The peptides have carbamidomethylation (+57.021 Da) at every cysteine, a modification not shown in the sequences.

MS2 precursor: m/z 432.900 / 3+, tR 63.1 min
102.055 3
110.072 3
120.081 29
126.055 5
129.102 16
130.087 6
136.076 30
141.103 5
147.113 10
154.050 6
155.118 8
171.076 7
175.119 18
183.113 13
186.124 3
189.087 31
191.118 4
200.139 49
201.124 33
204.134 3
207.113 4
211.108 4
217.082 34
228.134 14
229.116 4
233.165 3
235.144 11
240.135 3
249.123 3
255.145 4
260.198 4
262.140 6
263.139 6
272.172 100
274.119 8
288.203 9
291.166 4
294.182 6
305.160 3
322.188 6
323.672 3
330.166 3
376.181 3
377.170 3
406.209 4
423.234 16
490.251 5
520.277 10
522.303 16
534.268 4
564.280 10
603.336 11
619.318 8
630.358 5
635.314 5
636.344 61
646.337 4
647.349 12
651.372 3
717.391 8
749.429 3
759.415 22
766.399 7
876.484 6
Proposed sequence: YEKPQLDYLK
Confidence: highly likely
Not ruled out: none found
Molecular formula: C61H93N13O18; Calculated mass: 1295.6762 Da; Intensity explained: 12%; Stretches of unproven order: Y1-K3, P4-Q5, L6-Y8
Labelled peaks: 136.076 immonium Y | 129.102 y1-H2O | 520.277 y4-H2O | 147.113 y1 | 876.484 y7 | 130.087 y1-NH3 | 211.108 b3^2+ | 260.198 y2 | 102.055 immonium E | 651.372 y5
Further peaks fit a co-eluting peptide: NLNVTFR (2+), giving 175.119 y1 | 228.134 b2 | 322.188 y2 | 423.234 y3 | 522.303 y4 | 636.344 y5 | 749.429 y6

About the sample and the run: The digesting enzyme was trypsin. The data were collected using HCD fragmentation.